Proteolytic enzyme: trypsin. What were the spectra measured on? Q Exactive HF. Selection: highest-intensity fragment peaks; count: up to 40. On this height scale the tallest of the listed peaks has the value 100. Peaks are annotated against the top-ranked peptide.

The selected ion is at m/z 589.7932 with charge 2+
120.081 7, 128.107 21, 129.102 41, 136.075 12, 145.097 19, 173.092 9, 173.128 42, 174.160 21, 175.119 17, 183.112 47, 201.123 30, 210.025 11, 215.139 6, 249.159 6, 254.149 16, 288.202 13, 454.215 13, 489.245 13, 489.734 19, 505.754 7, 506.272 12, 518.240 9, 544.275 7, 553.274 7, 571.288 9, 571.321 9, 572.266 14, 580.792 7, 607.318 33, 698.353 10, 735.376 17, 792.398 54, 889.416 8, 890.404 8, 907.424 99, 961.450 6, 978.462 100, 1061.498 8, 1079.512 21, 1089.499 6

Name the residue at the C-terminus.
R, arginine.

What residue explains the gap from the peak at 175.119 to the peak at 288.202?
That is a gap of 113.083, so it matches leucine or isoleucine (L/I) (residue mass 113.084).

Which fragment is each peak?
m/z 175.119: y1 +R
m/z 288.202: y2 +L
m/z 506.272: y3 +W[Dioxidation]
m/z 607.318: y4 +T
m/z 735.376: y5 +Q
m/z 792.398: y6 +G
m/z 907.424: y7 +D
m/z 454.215: y7²⁺
m/z 978.462: y8 +A
m/z 489.734: y8²⁺
m/z 1079.512: y9 +T
m/z 201.123: b2 +VT
m/z 572.266: b6
m/z 489.245: y3-NH3
m/z 889.416: y7-H2O
m/z 890.404: y7-NH3
m/z 1061.498: y9-H2O
m/z 183.112: b2-H2O
m/z 254.149: b3-H2O
m/z 173.128: a2
m/z 544.275: a6
m/z 580.792: precursor-H2O²⁺
m/z 145.097: int. TA-CO
m/z 173.092: int. TA

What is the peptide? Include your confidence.
VTADGQTW[Dioxidation]LR, 90%

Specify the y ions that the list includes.
y1, y2, y3, y4, y5, y6, y7, y8 and y9.